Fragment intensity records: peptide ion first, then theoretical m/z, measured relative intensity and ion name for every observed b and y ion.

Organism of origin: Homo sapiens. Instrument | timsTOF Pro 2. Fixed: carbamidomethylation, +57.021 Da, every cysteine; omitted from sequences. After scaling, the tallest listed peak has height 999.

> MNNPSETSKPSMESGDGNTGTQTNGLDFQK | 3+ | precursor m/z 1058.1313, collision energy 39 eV
1208.59 (484) (y11), 1176.49 (177) (b23++), 1061.94 (676) (b21++), 1050.52 (546) (y9), 821.42 (369) (y7), 798.37 (492) (y15++)
740.85 (876) (y14++), 707.37 (492) (y6), 673.26 (630) (b6), 360.13 (999) (b3)

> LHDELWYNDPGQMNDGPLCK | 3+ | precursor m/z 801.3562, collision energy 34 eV
1468.65 (97) (b12), 1216.54 (763) (y11), 1186.52 (256) (b9), 1071.49 (256) (b8), 1062.47 (338) (y9), 957.45 (676) (b7)
943.39 (599) (b16++), 934.41 (502) (y8), 804.84 (748) (y14++), 803.37 (574) (y7), 794.38 (589) (b6), 666.29 (615) (y12++)
642.29 (999) (b10++), 608.78 (738) (y11++), 608.30 (604) (b5), 593.76 (548) (b9++), 574.30 (415) (y5), 517.28 (645) (y4)
495.22 (440) (b4), 397.70 (819) (b6++), 307.14 (456) (y2)

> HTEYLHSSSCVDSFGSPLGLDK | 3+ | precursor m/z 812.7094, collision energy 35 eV
1234.63 (364) (y12), 1150.03 (421) (y21++), 1135.56 (609) (y11), 1099.51 (728) (y20++), 1020.54 (317) (y10), 1002.94 (291) (b18++)
933.50 (395) (y9), 897.87 (666) (b16++), 868.39 (437) (b7), 854.36 (416) (b15++), 825.85 (650) (b14++), 786.44 (442) (y8)
781.36 (99) (b6), 752.31 (718) (b13++), 741.35 (609) (y14++), 729.41 (791) (y7), 708.80 (500) (b12++), 651.28 (999) (b11++)
644.30 (401) (b5), 642.38 (759) (y6), 531.22 (702) (b4), 521.73 (677) (b9++), 432.25 (536) (y4), 391.19 (874) (b6++)
375.22 (359) (y3), 368.16 (541) (b3)

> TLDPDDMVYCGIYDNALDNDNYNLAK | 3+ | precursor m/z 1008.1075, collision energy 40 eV
1364.64 (299) (y12), 1267.50 (468) (b11), 1250.60 (215) (y11), 1210.48 (51) (b10), 1179.56 (295) (y10), 1068.47 (460) (y18++)
1066.48 (616) (y9), 1050.44 (84) (b9), 986.94 (489) (y17++), 951.45 (219) (y8), 906.92 (282) (y16++), 887.38 (430) (b8)
878.41 (447) (y15++), 837.41 (312) (y7), 821.87 (367) (y14++), 788.31 (447) (b7), 722.38 (519) (y6), 625.80 (999) (y11++)
445.28 (637) (y4), 330.17 (527) (b3)

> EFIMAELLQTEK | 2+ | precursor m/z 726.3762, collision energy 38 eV
1175.63 (152) (y10), 1062.55 (309) (y9), 931.51 (999) (y8), 860.47 (421) (y7), 834.41 (427) (b7), 731.43 (573) (y6)
618.35 (494) (y5), 505.26 (634) (y4), 390.20 (544) (b3), 377.20 (556) (y3)

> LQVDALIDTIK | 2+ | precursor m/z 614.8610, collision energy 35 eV
987.57 (530) (y9), 888.50 (289) (y8), 773.48 (999) (y7), 702.44 (428) (y6), 589.36 (518) (y5), 476.27 (338) (y4)
456.25 (327) (b4), 361.24 (413) (y3), 341.22 (315) (b3), 260.20 (86) (y2), 242.15 (424) (b2)